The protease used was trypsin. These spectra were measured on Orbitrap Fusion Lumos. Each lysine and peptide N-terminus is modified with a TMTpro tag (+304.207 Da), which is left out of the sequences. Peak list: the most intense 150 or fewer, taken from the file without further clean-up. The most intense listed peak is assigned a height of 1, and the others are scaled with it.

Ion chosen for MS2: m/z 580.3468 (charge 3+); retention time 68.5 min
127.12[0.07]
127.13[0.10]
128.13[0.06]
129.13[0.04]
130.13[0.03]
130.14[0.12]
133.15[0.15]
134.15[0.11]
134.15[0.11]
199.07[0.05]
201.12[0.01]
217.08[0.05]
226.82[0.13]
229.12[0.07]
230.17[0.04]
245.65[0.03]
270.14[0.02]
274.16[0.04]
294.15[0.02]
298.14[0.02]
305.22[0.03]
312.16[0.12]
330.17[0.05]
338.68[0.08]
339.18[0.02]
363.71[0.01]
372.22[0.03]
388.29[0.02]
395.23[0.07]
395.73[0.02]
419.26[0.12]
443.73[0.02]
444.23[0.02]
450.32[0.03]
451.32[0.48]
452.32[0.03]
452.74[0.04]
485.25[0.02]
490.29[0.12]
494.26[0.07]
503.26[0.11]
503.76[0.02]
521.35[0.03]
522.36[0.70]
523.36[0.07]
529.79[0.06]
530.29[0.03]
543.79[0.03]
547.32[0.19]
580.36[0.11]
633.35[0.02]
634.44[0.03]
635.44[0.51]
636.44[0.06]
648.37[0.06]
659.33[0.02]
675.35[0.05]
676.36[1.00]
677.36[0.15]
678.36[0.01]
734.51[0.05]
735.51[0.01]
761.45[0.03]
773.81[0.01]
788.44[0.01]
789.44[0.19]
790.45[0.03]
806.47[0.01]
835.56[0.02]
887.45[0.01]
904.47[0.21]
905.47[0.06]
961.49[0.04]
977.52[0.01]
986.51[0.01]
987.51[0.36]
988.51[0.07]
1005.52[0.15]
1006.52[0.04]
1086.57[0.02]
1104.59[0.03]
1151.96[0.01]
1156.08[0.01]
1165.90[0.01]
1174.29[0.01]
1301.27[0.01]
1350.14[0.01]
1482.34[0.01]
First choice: NAGELDTVLAK (confidence 99%)
Mods: only the fixed ones
Chemical formula: C64[13C]14H133N15[15N]4O24
Calculated monoisotopic mass: 1738.0122 Da
Mass error: +3.7 ppm
Share of listed intensity explained: 81%
Bonds covered: 10 of 10
Observed mass: 1738.019 Da
Residues whose order the peaks leave open: none
Labelled peaks:
mz,ion
127.12,reporter
127.13,reporter
128.13,reporter
129.13,reporter
130.13,reporter
130.14,reporter
133.15,reporter
134.15,reporter
134.15,reporter
199.07,int(DT-H2O)
201.12,int(TV)
217.08,int(DT)
229.12,int(LD)
305.22,tag ion
312.16,int(LDT-H2O)
330.17,int(LDT)
419.26,b1
451.32,y1
452.32,y1 13C
490.29,b2
522.36,y2
523.36,y2 13C
547.32,b3
635.44,y3
636.44,y3 13C
648.37,a4
659.33,b4-NH3
676.36,b4
677.36,b4 13C
678.36,b4 13C2
734.51,y4
735.51,y4 13C
761.45,a5
789.44,b5
790.45,b5 13C
835.56,y5
904.47,b6
905.47,b6 13C
977.52,a7
987.51,b7-H2O
988.51,b7-H2O 13C
1005.52,b7
1006.52,b7 13C
1086.57,b8-H2O
1104.59,b8